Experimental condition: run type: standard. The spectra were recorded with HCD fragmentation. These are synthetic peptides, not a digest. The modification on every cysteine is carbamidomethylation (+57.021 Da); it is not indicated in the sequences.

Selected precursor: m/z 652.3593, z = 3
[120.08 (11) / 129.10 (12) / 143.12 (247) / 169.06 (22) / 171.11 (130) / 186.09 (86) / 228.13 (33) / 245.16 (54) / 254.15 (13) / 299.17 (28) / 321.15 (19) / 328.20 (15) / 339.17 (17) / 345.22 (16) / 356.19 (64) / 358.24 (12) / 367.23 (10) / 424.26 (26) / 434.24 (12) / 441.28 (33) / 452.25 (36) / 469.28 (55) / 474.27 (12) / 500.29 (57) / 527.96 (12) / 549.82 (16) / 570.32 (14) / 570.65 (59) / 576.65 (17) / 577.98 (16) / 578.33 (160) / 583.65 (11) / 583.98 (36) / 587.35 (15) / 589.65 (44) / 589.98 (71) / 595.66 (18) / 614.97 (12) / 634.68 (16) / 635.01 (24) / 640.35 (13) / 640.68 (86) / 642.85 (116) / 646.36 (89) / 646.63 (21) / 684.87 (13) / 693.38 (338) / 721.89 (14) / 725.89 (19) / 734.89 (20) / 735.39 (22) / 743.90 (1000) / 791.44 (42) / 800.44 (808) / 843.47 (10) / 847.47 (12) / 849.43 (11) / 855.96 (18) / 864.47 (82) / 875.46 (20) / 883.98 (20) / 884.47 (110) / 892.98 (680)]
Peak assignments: y13^2+ (743.90) | y14^2+ (800.44) | y16^2+ (892.98) | y12^2+ (693.38) | a2 (143.12) | y10^2+ (578.33) | b2 (171.11) | y11^2+ (642.85) | y16-NH3^2+ (884.47) | precursor-H2O^3+ (646.36) | internal-GQ (186.09) | y15^2+ (864.47) | b4 (356.19) | y8^2+ (500.29) | b5 (469.28) | y14-H2O^2+ (791.44) | b5-NH3 (452.25) | a5 (441.28) | b3 (228.13) | internal-LGQ (299.17) | y13-NH3^2+ (735.39) | y13-H2O^2+ (734.89) | y16-H2O^2+ (883.98) | y15-NH3^2+ (855.96) | y16^3+ (595.66) | b4-NH3 (339.17) | y15^3+ (576.65) | y9^2+ (549.82) | y3 (345.22) | y5 (587.35) | y3-NH3 (328.20) | b6 (570.32) | b13^2+ (684.87) | y4 (474.27) | y7 (843.47)
Top hit: GLGQLTTEGVRQQLELGR
Match probability: 0.99
Runners-up: n/a
Modified residues: none; Formula: C82H143N27O28; Monoisotopic mass: 1954.0596 Da; Mass error: -1.8 ppm; Matched intensity: 87%; Bond coverage: 13 of 17